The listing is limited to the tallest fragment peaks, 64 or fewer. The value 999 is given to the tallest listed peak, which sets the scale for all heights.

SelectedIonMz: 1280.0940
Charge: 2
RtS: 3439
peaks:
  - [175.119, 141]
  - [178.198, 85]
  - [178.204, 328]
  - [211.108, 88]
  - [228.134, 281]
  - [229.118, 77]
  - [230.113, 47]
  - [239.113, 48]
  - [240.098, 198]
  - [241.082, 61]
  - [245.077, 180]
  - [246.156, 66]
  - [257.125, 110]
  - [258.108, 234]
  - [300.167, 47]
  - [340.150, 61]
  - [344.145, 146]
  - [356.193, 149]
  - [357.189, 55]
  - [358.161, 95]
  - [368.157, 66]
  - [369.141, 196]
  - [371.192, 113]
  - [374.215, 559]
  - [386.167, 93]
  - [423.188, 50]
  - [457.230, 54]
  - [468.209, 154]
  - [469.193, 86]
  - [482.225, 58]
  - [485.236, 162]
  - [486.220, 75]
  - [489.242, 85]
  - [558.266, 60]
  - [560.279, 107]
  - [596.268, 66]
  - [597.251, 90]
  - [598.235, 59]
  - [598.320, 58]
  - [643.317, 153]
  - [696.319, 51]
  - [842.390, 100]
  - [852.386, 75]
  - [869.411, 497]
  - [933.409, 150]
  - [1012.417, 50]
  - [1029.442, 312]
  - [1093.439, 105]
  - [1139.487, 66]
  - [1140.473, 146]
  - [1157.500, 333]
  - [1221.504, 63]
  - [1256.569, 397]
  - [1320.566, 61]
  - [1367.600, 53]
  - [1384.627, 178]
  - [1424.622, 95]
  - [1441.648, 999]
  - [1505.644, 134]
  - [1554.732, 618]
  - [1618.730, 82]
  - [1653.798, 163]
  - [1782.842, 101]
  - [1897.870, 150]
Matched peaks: 175.119 y1, 246.156 y2, 374.215 y3, 489.242 y4, 560.279 y5, 933.409 y8, 1093.439 y9, 1221.504 y10, 1320.566 y11, 1505.644 y13, 1618.730 y14, 228.134 b2, 356.193 b3, 485.236 b4, 598.320 b5, 842.390 b7, 357.189 y3-NH3, 643.317 y6-CH4SO, 869.411 y8-CH4SO, 1029.442 y9-CH4SO, 1157.500 y10-CH4SO, 1256.569 y11-CH4SO, 1384.627 y12-CH4SO, 1441.648 y13-CH4SO, 1554.732 y14-CH4SO, 1653.798 y15-CH4SO, 1782.842 y16-CH4SO, 1897.870 y17-CH4SO, 211.108 b2-NH3, 468.209 b4-NH3, 696.319 b6-NH3, 340.150 int(EID-H2O), 344.145 int(DEV), 358.161 int(EID), 368.157 int(QQE-H2O), 371.192 int(QEI), 386.167 int(QQE), 457.230 int(IDEV), 486.220 int(QEID)
Best match: VQQEIDEVIGQVQC[Carbamidomethyl]PEM[Oxidation]ADQAR
Conf.: very likely
Other possibilities: none
Mods: carbamidomethylation on C14 and oxidation on M17
Elemental formula: C104H171N31O40S2
Theoretical neutral mass: 2558.1741 Da
Error: -0.3 ppm
Matched intensity: 74%
Cleavages seen: 16 of 21
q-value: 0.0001
Organism: Mus musculus
Measured neutral mass: 2558.173 Da

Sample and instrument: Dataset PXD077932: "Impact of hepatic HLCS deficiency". Sample source (organism): Mus musculus. Experimental condition: run type: fraction series; material: liver; genotype: Hlcs floxed; time: 24 h fasted; tmt mix: eGFP-injected control and iCre-injected Hlcs liver knockout; fraction: 5. Digestion: trypsin. MS2 spectra: HCD, acquired on Orbitrap Fusion Lumos.